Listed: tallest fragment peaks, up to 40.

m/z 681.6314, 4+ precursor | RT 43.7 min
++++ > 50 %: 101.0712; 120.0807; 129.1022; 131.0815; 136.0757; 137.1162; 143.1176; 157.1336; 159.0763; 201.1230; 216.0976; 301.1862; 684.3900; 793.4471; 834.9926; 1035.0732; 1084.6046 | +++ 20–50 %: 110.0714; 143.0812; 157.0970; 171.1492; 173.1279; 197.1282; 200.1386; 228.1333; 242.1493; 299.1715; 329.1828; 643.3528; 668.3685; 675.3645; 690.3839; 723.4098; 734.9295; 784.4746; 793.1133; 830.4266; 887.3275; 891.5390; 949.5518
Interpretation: SAGIQVVGDDLTVTNPKRIAKAVNEK
Assignment confidence: 0.90
Other possibilities: -
PTMs: none
Theoretical neutral mass: 2722.4977 Da
Error: -0.5 ppm
Matched intensity: 48%
Cleavages seen: 9 of 25
From protein: Alpha-enolase (ENO1, P06733)
Protein positions: 310-335
Protein's organism: Homo sapiens
Observed mass: 2722.496 Da
What each peak is: 101.0712 = imm(Q); 129.1022 = y1-H2O; 131.0815 = a2; 159.0763 = b2; 216.0976 = b3; 242.1493 = int AGI; 299.1715 = int GIQ; 301.1862 = a4; 329.1828 = b4; 690.3839 = y19+++; 723.4098 = y20+++; 734.9295 = y13++; 784.4746 = y14++; 834.9926 = y15++; 891.5390 = y16++; 1035.0732 = y19++; 1084.6046 = y20++

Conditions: Organism of origin: Homo sapiens. Experimental condition: material: cell lysate; method: SILAC, Q Exactive; silac pair: MCF-10A vs MCF-7. The spectra were recorded with HCD fragmentation.